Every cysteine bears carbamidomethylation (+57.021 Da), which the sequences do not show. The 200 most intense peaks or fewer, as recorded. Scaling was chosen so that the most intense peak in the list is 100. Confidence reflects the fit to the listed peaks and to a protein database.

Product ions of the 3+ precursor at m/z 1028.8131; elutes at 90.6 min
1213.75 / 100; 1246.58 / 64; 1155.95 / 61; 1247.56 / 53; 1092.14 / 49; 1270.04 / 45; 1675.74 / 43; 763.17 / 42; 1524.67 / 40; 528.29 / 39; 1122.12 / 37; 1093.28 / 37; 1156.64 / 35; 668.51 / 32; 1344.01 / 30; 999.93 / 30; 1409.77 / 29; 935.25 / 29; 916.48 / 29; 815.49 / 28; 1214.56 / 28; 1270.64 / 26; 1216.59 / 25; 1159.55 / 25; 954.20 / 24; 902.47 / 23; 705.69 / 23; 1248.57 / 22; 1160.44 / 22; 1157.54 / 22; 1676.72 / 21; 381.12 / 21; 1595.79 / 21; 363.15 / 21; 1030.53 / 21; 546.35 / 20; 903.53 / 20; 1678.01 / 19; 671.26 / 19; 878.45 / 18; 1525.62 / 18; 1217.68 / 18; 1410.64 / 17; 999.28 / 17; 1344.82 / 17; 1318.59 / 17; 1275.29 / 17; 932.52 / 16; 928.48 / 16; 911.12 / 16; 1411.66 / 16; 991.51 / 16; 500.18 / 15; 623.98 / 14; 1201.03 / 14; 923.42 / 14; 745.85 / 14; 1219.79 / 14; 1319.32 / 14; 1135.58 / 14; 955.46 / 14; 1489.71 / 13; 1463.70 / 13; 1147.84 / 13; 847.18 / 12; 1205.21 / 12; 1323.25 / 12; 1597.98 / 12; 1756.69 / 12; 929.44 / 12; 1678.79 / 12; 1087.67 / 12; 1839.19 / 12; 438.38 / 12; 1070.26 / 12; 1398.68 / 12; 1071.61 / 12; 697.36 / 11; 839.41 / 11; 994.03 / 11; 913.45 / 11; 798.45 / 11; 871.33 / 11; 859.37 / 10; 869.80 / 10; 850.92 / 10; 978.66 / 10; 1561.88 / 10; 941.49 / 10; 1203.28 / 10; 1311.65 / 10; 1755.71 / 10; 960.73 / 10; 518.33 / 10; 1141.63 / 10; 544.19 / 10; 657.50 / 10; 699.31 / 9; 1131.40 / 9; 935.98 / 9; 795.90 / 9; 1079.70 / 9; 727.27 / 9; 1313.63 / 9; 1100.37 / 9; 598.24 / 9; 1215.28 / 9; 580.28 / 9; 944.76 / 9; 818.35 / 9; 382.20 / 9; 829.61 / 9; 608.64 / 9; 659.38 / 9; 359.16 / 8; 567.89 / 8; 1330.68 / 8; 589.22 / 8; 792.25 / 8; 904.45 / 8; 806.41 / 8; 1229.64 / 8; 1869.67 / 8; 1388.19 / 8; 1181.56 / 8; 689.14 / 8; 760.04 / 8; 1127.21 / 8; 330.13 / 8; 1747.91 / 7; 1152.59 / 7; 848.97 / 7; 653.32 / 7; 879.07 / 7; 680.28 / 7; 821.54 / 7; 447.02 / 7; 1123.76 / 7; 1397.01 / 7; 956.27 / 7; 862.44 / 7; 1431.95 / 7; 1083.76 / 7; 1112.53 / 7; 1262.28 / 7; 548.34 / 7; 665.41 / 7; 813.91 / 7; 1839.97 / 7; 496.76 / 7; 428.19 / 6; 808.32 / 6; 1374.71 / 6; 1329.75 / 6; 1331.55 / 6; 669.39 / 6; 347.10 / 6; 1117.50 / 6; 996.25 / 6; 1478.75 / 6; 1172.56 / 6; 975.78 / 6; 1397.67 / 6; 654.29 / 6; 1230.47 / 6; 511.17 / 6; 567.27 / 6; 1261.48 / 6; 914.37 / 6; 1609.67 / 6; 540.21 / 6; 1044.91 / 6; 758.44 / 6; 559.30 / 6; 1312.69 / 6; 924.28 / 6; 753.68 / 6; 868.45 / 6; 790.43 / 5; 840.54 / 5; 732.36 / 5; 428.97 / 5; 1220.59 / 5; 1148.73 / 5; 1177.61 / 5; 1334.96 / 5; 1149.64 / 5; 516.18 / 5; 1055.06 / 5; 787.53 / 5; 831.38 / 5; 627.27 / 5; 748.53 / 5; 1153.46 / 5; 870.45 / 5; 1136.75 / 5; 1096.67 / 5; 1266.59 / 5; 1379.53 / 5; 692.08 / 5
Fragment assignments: y_20^2 1213.75 | y_10 1246.58 | y_19^2 1155.95 | y_10 13C 1247.56 | y_18^2 1092.14 | y_21^2 1270.04 | b_15 1675.74 | y_12^2 763.17 | y_12 1524.67 | b_5-H2O 528.29 | y_5 668.51 | y_16^2 999.93 | y_11 1409.77 | y_7 916.48 | y_6 815.49 | b_11 1216.59 | y_9 1159.55 | b_8 902.47 | y_9 13C 1160.44 | b_15 13C 1676.72 | y_13 1595.79 | b_5 546.35 | y_14^2 878.45 | y_12 13C 1525.62 | b_11 13C 1217.68 | y_11 13C 1410.64 | y_10^2 or y_15^3 623.98 | b_13^2 745.85 | b_20^2 1135.58 | b_13 1489.71 | y_14 13C 1756.69 | y_3 438.38 | y_13^2 or y_6-NH3 798.45 | b_9-H2O 941.49 | b_12-H2O 1311.65 | y_14 1755.71 | b_6 659.38 | b_12 1329.75 | y_5 13C 669.39 | y_4 567.27
Shortlist:
1. E[Dehydrated]LSSFIDKGQELCADYSENTFTEYKK (unlikely)
2. ELSS[Dehydrated]FIDKGQELCADYSENTFTEYKK (unlikely)
3. ELS[Dehydrated]SFIDKGQELCADYSENTFTEYKK (unlikely)
Source protein: Vitamin D-binding protein (GC, P02774)
Taxon: Homo sapiens
Observed mass: 3083.417 Da

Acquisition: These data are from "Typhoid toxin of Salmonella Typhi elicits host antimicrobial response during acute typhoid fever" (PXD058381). Organism: Homo sapiens. Plasma immunodepleted of 14 abundant proteins (MARS-14), acetone precipitated, S-Trap trypsin digestion; nanoLC (125 min gradient, C18) on Orbitrap Elite, label-free quantification with MaxQuant. The sample: material: blood plasma, immunodepleted of 14 abundant proteins. Peptides were generated by digestion with trypsin. Spectra were acquired by CID fragmentation; the instrument was LTQ Orbitrap Elite. Expect fragment mass errors of up to 0.5 m/z.